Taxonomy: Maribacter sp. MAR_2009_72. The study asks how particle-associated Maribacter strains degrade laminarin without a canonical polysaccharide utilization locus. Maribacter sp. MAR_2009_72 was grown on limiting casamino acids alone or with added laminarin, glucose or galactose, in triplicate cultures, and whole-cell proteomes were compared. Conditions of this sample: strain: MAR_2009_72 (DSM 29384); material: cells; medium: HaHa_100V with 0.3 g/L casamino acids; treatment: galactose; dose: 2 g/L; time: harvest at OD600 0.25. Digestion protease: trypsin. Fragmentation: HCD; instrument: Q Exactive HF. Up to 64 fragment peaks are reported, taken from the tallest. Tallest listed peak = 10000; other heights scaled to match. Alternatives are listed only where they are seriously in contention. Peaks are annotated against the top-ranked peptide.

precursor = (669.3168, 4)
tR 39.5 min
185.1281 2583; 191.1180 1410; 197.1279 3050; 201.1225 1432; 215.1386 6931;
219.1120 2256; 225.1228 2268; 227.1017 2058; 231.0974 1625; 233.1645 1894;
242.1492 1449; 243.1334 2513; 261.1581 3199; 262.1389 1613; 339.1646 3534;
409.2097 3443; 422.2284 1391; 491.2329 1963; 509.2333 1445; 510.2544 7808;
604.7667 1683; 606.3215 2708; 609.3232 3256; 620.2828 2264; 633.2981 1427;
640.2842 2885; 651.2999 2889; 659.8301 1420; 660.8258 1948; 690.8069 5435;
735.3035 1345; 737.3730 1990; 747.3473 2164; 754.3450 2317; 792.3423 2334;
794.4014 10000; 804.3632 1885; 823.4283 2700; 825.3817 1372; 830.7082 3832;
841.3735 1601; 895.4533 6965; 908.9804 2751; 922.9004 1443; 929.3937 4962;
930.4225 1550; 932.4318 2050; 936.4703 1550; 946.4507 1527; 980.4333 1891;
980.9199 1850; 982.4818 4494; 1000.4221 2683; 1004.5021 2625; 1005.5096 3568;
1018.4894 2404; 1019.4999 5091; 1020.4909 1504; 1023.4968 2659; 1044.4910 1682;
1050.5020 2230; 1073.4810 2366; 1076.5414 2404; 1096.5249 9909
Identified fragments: y4 at 491.2329, y5 at 620.2828, y6 at 735.3035, y7 at 792.3423, y8 at 929.3937, y9 at 1000.4221, y11^2+ at 604.7667, y12^2+ at 640.2842, y13^2+ at 690.8069, y14^2+ at 747.3473, y16^2+ at 841.3735, y17^2+ at 922.9004, y18^2+ at 980.4333, y19^2+ at 1044.4910, y23^3+ at 830.7082, b2 at 185.1281, b10 at 1050.5020, y15-17^2+ at 804.3632
Best match: AITETAKDYGMLTAAHAHGDEGMQR, probability 99%
Modified residues: none; Formula: C111H176N34O39S2; Intensity explained: 25%; Backbone bonds with an ion: 16 of 24; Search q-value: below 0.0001; Measured neutral mass: 2673.238 Da